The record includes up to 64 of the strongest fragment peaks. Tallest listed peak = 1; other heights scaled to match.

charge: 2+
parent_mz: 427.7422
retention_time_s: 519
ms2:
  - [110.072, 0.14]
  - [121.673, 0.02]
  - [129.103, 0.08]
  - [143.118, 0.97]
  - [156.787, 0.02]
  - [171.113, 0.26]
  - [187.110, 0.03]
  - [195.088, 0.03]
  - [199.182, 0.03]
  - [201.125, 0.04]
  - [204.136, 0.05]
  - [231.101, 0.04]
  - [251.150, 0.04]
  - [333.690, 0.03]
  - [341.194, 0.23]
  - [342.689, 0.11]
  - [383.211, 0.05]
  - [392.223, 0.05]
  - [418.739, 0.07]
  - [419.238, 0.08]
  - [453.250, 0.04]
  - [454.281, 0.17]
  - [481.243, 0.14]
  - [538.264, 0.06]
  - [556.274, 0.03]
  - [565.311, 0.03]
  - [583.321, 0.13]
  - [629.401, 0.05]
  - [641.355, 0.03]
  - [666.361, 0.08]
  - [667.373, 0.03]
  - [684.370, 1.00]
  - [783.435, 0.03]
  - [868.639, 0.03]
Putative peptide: AVTELHGK
Match confidence: near certain
Other contenders: none found
Modified residues: none
Molecular formula: C37H63N11O12
Share of listed intensity explained: 90%
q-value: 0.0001
Source protein: Trk system potassium uptake protein TrkA (SAMN02745219_01385, A0A1M6F708)
Residues: 99-106
Neutral mass: 853.470 Da
Labelled peaks:
* 110.072 = imm(H)
* 129.103 = y1-H2O
* 143.118 = a2
* 171.113 = b2
* 187.110 = y2-NH3
* 195.088 = internal HG
* 201.125 = internal VT
* 204.136 = y2
* 231.101 = internal TE
* 251.150 = internal LH
* 341.194 = y3
* 342.689 = y6++
* 392.223 = y7++
* 418.739 = precursor-H2O++
* 419.238 = precursor-H2O++ iso1
* 454.281 = y4
* 481.243 = internal TELH
* 565.311 = y5-H2O
* 583.321 = y5
* 666.361 = y6-H2O
* 684.370 = y6
* 783.435 = y7

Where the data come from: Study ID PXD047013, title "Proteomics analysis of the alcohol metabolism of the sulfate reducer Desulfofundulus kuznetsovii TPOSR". Material from Desulfofundulus sp. TPOSR was analysed. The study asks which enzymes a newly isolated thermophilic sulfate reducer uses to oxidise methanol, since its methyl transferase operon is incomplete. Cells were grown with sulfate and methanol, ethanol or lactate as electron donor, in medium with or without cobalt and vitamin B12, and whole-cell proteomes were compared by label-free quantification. The sample: strain: TPOSR (DSM 110707); genome: GCF_011393055.1; material: cells; treatment: lactate (20 mM) as electron donor; time: mid-exponential phase. enzyme=trypsin. For these measurements the instrument was Orbitrap Exploris 480 and fragmentation was done by HCD.